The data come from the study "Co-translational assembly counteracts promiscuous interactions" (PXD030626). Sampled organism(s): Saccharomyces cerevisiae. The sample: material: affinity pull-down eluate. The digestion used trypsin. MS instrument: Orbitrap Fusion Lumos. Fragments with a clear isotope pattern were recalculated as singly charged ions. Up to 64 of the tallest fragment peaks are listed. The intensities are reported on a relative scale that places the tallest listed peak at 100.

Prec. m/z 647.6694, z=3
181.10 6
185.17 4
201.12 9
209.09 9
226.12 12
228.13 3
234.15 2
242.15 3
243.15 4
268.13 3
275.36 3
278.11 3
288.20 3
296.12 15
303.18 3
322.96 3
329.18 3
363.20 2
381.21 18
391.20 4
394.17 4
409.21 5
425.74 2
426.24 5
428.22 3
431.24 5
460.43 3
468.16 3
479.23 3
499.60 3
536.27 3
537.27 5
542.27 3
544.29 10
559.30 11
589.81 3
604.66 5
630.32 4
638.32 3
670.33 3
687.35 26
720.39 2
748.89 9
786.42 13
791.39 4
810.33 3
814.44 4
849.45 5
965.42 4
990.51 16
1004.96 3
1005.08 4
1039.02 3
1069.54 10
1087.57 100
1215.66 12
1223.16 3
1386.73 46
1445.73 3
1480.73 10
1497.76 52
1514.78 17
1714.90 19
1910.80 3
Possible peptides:
  EPSLQGNKPGFVQQQQR [99%]
Elemental formula: C83H133N27O27; Theoretical neutral mass: 1939.9864 Da; Precursor error: -0.0 ppm; Intensity explained: 73%; Cleavages seen: 13 of 16; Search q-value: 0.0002; Source protein: Transcriptional regulatory protein SIN3 (SIN3, P22579); Position in protein: 31-47; Organism: Saccharomyces cerevisiae; Order not fixed by the main ion series: G6-N7, G10-F11, Q16-R17
Interpreted peaks: y9+ = 1087.57; y13-NH3+ = 1497.76; y12+ = 1386.73; y5+ = 687.35; y15+ = 1714.90; y13+ = 1514.78; y8+ = 990.51; b3-H2O+ = 296.12; y6+ = 786.42; y10+ = 1215.66; y4+ = 559.30; y9++ = 544.29; b2-H2O+ = 209.09; int. SL = 201.12; y15-NH3++ = 849.45; y16+++ = 604.66; int. PSLQ = 426.24; y3+ = 431.24; b5-H2O+ = 537.27; b4-H2O+ = 409.21; y14++ = 814.44; int. NK = 243.15; y4-NH3+ = 542.27; int. LQ = 242.15; y5-NH3+ = 670.33; int. SLQ = 329.18; int. QGNK = 428.22; y2+ = 303.18; int. VQ = 228.13